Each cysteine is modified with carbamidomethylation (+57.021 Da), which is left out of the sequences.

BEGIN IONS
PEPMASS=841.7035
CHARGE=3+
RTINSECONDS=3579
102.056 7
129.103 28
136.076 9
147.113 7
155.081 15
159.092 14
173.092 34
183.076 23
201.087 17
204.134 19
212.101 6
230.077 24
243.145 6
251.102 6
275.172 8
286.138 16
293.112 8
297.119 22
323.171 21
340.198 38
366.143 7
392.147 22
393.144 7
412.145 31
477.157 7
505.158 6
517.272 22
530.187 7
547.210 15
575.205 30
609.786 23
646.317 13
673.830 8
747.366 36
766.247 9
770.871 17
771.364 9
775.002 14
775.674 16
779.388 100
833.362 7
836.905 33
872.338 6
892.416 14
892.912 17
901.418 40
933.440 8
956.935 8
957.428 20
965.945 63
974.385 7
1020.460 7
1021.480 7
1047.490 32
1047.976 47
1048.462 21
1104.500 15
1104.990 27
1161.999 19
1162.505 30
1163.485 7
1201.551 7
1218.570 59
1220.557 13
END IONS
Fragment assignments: {"y14(2+)": 779.388, "y17(2+)": 965.945, "y11": 1218.570, "y16(2+)": 901.418, "internal-PNK": 340.198, "y7": 747.366, "a2": 173.092, "y15(2+)": 836.905, "y18(2+)": 1047.490, "b4-H2O": 412.145, "b5-H2O": 575.205, "y20(2+) 13C": 1162.505, "y1-H2O": 129.103, "y19(2+)": 1104.990, "internal-NN(+0.98)": 230.077, "y11(2+)": 609.786, "b2-H2O": 183.076, "b3-H2O": 297.119, "y5": 517.272, "y17-NH3(2+)": 957.428, "y2": 204.134, "y20(2+)": 1161.999, "y14-NH3(2+)": 770.871, "y16-NH3(2+)": 892.912, "b2": 201.087, "internal-PTS": 286.138, "y10-NH3": 1104.500, "y16-H2O(2+)": 892.416, "W immonium": 159.092, "y6": 646.317, "Y immonium": 136.076, "y12(2+)": 673.830, "y8": 933.440, "internal-YE": 293.112, "y17-H2O(2+)": 956.935, "y3": 275.172, "a1": 102.056, "y9": 1020.460, "y11-NH3": 1201.551, "y1": 147.113, "internal-PN": 212.101, "internal-NK": 243.145}
Best hit: EANN(+0.98)YEEDPNKPTSWTENQAGK
Probability: 60%
Also possible: EAN(+0.98)NYEEDPNKPTSWTENQAGK (40%)
Protein: Secretogranin-3 (SCG3, Q8WXD2)
Protein's organism: Homo sapiens
Measured neutral mass: 2522.089 Da

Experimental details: Source organism: Homo sapiens. Protease used: trypsin. The method of fragmentation was HCD.